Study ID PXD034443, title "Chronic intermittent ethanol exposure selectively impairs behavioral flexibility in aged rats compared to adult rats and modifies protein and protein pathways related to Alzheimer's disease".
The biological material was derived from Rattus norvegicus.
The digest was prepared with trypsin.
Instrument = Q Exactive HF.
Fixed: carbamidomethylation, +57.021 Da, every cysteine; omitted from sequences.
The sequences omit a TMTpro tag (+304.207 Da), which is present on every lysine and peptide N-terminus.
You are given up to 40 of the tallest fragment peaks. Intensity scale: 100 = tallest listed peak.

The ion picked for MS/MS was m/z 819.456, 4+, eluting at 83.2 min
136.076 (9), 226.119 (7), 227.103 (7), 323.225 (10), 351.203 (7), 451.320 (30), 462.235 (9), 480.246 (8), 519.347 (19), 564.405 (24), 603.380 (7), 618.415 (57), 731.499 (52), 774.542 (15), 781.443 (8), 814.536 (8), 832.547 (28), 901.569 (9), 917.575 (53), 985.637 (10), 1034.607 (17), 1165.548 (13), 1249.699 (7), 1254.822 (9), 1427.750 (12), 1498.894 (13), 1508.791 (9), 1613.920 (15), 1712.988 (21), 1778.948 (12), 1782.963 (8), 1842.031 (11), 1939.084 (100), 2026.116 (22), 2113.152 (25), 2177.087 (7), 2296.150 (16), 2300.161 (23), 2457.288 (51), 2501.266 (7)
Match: TLVLTSDQSSPEVDEDRIPNPLLK
Confidence: 0.99
Modified residues: only the fixed ones
Calculated monoisotopic mass: 3273.7953 Da
Intensity explained: 66%
Source protein: Protein phosphatase 1 regulatory subunit 1A (Ppp1r1a, P19103)
Position in protein: 38-61
Organism: Rattus norvegicus
Measured neutral mass: 3273.795 Da
Peak assignments: 1939.08 [y14]; 618.42 [b3]; 731.50 [b4]; 451.32 [y1]; 832.55 [b5]; 2113.15 [y16]; 564.41 [y2]; 2026.12 [y15]; 1712.99 [y12]; 519.35 [b2]; 1034.61 [b7]; 1613.92 [y11]; 774.54 [y4]; 1498.89 [y10]; 1842.03 [y13]; 985.64 [y6]; 901.57 [b6-H2O]; 1254.82 [y8]; 814.54 [b5-H2O]; 1249.70 [b9]; 2177.09 [b17]; 2501.27 [b20]; 227.10 [int. PE]